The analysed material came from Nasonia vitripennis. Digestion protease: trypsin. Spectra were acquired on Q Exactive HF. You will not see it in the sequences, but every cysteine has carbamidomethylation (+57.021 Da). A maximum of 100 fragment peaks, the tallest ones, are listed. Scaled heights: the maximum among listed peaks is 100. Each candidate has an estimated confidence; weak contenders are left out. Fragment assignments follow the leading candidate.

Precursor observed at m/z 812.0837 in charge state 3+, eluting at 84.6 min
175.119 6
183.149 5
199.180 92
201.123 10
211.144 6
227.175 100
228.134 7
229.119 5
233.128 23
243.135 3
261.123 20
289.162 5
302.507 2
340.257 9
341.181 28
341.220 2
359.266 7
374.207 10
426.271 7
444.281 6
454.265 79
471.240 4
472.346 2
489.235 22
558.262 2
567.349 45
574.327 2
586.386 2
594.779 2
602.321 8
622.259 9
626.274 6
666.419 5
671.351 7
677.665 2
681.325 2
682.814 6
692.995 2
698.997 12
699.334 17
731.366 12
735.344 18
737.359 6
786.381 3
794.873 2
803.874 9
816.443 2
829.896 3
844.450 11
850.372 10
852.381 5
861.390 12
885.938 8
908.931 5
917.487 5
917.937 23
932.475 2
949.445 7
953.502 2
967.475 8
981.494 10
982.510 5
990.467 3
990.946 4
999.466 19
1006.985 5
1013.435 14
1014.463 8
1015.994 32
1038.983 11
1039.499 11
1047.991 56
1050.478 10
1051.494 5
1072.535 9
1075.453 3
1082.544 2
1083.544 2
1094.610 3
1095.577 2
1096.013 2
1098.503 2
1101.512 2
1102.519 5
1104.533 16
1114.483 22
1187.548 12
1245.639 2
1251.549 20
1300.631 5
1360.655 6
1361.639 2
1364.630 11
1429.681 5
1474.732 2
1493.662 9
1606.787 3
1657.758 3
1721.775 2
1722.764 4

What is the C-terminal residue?
R, that is, arginine.

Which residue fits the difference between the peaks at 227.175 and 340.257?
Spacing 113.082 -> leucine or isoleucine (L/I), residue mass 113.084.

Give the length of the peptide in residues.
Peptide length = 20 residues.

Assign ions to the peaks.
- y1, 175.119
- internal LP-CO, 183.149
- a2, 199.180
- internal LD-CO, 201.123
- internal LP, 211.144
- b2, 227.175
- internal LD, 229.119
- internal PY-CO, 233.128
- internal IE, 243.135
- internal PY, 261.123
- y2, 289.162
- b3, 340.257
- internal LPY, 374.207
- internal LDIE, 471.240
- internal PYLD, 489.235
- y5-CH4SO, 558.262
- internal PYLDI, 602.321
- y5, 622.259
- y10 2+, 626.274
- y11 2+, 682.814
- y17 3+, 698.997
- y17 3+ M+1, 699.334
- y6, 735.344
- y13-H2O 2+, 794.873
- y13 2+, 803.874
- y7, 850.372
- y14-H2O 2+, 852.381
- y14 2+, 861.390
- y15-CH4SO 2+, 885.938
- y15-H2O 2+, 908.931
- y15 2+, 917.937
- y16-H2O 2+, 990.467
- y16-NH3 2+, 990.946
- y16 2+, 999.466
- y8, 1013.435
- y17-CH4SO 2+, 1015.994
- y17-H2O 2+, 1038.983
- y17 2+, 1047.991
- y9-CH4SO, 1050.478
- y18-CH4SO 2+, 1072.535
- y18-NH3 2+, 1096.013
- y18 2+, 1104.533
- y9, 1114.483
- y10-CH4SO, 1187.548
- y10, 1251.549
- y11-CH4SO, 1300.631
- y11, 1364.630
- y12, 1493.662
- y14, 1721.775
- y14 M+1, 1722.764

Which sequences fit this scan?
LILPYLDIELHTYDLGM(+15.99)ENR (very high, 99%)